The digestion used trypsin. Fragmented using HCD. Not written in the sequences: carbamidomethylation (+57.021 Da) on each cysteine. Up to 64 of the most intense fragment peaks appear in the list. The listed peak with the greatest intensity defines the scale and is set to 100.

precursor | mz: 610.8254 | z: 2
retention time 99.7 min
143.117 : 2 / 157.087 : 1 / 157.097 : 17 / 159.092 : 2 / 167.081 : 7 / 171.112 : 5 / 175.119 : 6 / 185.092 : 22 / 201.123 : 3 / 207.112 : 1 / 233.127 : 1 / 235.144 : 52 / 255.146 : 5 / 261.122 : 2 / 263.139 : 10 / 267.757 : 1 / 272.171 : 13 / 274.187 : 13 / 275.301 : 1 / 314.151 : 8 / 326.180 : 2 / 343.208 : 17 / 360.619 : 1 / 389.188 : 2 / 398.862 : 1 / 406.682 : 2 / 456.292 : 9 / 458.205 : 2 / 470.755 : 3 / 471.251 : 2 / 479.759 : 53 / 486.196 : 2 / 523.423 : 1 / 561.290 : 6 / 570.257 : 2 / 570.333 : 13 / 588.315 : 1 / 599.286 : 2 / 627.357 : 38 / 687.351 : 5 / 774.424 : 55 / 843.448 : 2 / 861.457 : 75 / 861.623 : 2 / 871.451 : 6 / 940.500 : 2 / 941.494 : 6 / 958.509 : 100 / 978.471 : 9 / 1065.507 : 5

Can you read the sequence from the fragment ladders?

The precursor is at m/z 610.8254, its charge is 2+, and its neutral mass is 1219.636 Da.

Start at 19.018 (water plus a proton) and follow the y series from the C-terminus:
y1 175.119: +156.101 = R
y2 272.171: +97.052 = P
y3 343.208: +71.037 = A
y4 456.292: +113.084 = L/I
y5 570.333: +114.041 = N
y6 627.357: +57.024 = G
y7 774.424: +147.067 = F
y8 861.457: +87.033 = S
y9 958.509: +97.052 = P
Delta mass, final y ion to intact peptide (MH+): 262.13 = a mass that would fit V + Y

Putting the steps together: <gap 262.13>PSFGNLAPR. This is not a full sequence. Leu and Ile weigh the same, so both are written L.

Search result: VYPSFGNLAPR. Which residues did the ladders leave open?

The gap of 262.13 is VY, calculated 262.132.
Its calculated mass is 1219.635 Da, and the precursor gives 1219.636.

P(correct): 0.99
Interpreted peaks:
958.509	y9
861.457	y8
774.424	y7
479.759	y9^2
235.144	a2
627.357	y6
185.092	int. PS
343.208	y3
157.097	int. PS-28
272.171	y2
570.333	y5
263.139	b2
456.292	y4
167.081	int. PS-18
175.119	y1
561.290	y10^2
255.146	y2-17
470.755	y9-18^2
843.448	y8-18
940.500	y9-18
261.122	int. YP
326.180	y3-17
233.127	int. YP-28